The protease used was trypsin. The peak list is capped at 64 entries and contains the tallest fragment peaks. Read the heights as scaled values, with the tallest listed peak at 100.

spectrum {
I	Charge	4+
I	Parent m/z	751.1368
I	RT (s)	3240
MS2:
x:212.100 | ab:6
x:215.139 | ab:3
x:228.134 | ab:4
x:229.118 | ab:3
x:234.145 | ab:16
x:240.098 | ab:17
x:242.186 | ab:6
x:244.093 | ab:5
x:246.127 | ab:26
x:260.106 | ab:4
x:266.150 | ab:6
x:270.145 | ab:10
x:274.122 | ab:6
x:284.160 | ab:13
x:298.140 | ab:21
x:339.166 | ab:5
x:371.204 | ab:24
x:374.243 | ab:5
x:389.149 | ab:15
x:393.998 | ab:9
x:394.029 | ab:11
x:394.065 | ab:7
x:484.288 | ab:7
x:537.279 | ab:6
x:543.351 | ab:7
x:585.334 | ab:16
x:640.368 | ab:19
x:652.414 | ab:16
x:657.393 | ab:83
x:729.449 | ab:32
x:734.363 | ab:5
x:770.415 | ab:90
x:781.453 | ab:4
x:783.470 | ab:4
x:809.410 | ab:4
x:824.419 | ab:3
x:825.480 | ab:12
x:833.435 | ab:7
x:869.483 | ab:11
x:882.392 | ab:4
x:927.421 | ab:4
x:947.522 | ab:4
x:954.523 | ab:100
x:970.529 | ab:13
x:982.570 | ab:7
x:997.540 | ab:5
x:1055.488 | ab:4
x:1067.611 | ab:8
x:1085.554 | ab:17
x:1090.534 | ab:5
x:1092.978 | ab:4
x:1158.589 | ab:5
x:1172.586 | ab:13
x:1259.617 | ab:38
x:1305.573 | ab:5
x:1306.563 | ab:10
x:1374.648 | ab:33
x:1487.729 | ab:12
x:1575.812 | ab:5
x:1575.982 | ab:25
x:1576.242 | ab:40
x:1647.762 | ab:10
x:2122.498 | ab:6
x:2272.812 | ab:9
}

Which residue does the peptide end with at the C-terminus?
Lysine (K).

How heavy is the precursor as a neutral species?
3000.518 Da, found by subtracting 1.00728 from the m/z and multiplying the difference by 4.

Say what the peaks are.
y2 +SK = 234.145 | y3 +H = 371.204 | y4 +L = 484.288 | y5 +T = 585.334 | y7 +GQ = 770.415 | y8 +V = 869.483 | y9 +T = 970.529 | y10 +D = 1085.554 | y11 +S = 1172.586 | y12 +S = 1259.617 | y13 +D = 1374.648 | y14 +L = 1487.729 | y15 +C(cam) = 1647.762 | b2 +KL = 242.186 | b5 +STI = 543.351 | b6 +N = 657.393 | b8 +PA = 825.480 | b9 +E = 954.523 | b10 +L = 1067.611 | b6-NH3 = 640.368 | internal-TI = 215.139 | internal-IN = 228.134 | internal-LD = 229.118 | internal-C(cam)L-CO = 246.127 | internal-VC(cam) = 260.106 | internal-C(cam)L = 274.122 | internal-PAE = 298.140 | internal-C(cam)LD = 389.149

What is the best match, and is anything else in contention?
{"KLSTINPAELSTVC(cam)LDSSDTVGQTLHSK": "high"}

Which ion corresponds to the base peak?
Assignment for m/z 954.523: b9, i.e. the first 9 residues (KLSTINPAE), charge 1+.

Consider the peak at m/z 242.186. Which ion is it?
The identity of the m/z 242.186 peak is b2: the first 2 residues (KL), charge 1+.